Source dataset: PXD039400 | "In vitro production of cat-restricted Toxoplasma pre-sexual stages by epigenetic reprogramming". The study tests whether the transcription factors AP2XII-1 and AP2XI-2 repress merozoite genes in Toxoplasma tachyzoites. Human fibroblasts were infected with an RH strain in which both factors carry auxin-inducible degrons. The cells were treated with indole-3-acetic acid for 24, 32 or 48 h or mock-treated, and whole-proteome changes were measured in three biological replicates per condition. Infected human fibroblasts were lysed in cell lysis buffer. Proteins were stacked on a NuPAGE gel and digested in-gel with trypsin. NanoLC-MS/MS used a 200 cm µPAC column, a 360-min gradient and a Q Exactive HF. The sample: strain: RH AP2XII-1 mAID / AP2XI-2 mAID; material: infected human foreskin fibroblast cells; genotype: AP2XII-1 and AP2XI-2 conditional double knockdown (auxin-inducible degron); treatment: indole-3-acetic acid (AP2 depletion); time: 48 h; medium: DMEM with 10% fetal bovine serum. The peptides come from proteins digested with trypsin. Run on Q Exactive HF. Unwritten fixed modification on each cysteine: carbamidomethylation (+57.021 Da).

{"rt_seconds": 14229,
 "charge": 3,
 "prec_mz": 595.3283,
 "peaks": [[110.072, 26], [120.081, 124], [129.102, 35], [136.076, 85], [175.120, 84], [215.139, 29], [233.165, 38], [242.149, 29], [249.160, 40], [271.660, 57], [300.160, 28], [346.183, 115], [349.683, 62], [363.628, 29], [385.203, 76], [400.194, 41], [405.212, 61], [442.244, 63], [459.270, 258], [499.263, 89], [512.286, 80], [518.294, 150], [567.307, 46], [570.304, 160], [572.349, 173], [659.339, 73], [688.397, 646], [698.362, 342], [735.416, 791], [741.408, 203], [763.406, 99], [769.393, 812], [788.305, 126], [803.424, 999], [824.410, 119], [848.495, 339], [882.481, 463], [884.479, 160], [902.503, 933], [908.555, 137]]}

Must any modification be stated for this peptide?
None to report.

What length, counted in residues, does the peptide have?
The peptide has 17 residues.

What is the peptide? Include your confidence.
GRADVAQALVDGLLTER
Est. probability: 0.99

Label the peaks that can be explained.
y7 803.424 | y8 902.503 | b8 769.393 | y6 688.397 | b9 882.481 | b7 698.362 | y14-H2O++ 741.408 | y8-H2O 884.479 | b6 570.304 | y4 518.294 | b5 499.263 | y1 175.120 | b8++ 385.203 | int. RADV 442.244 | b7++ 349.683 | y3 405.212 | b4 400.194 | int. LT 215.139
Probably mixed in: WGTDEAQFIYILGNR [z=3] - y3 346.183 | y4 459.270 | y5 572.349 | y6 735.416 | y7 848.495